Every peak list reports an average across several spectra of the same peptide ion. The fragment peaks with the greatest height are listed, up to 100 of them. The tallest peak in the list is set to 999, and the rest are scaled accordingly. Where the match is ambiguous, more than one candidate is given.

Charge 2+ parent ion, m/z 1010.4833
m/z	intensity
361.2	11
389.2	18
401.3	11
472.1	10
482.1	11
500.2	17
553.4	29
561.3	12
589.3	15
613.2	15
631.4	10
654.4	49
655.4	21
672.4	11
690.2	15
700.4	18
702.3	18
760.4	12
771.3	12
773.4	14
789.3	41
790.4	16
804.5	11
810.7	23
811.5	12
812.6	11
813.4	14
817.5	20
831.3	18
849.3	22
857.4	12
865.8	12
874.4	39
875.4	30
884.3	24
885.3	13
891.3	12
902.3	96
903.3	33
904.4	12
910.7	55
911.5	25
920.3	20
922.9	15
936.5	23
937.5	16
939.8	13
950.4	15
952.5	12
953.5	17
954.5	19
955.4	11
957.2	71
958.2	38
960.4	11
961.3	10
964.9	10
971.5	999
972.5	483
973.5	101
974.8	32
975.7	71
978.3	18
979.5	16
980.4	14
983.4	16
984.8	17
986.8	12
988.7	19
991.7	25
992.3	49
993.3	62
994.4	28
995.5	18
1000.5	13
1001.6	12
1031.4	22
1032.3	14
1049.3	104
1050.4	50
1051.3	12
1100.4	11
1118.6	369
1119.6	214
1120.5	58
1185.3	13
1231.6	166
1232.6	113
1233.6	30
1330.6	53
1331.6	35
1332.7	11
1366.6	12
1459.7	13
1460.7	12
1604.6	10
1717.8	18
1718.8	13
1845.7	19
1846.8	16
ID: AEAEC[Carbamidomethyl]EVLFPGYTHLQR, 99%
PTMs: carbamidomethylation on C5 | Calculated mass: 2018.9520 Da | Share of listed intensity explained: 66% | Backbone bonds with an ion: 9 of 16 | Protein: Argininosuccinate lyase (Asl, P20673) | Protein positions: 147-163 | Protein's organism: Rattus norvegicus
Fragment assignments: 971.5 is y8, 972.5 is y8 iso1, 1118.6 is y9, 1119.6 is y9 iso1, 1231.6 is y10, 1232.6 is y10 iso1, 1049.3 is b9, 902.3 is b8, 1330.6 is y11, 1050.4 is b9 iso1, 654.4 is y5, 789.3 is b7, 874.4 is y7, 1331.6 is y11 iso1, 903.3 is b8 iso1, 974.8 is y16++, 553.4 is y4, 884.3 is b8-H2O, 1031.4 is b9-H2O, 655.4 is y5 iso1, 817.5 is y6, 790.4 is b7 iso1, 1032.3 is b9-H2O iso1, 885.3 is b8-H2O iso1

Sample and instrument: Sampled organism(s): Rattus norvegicus. Fragmentation used: CID. Fragment m/z values are accurate only to about 0.5.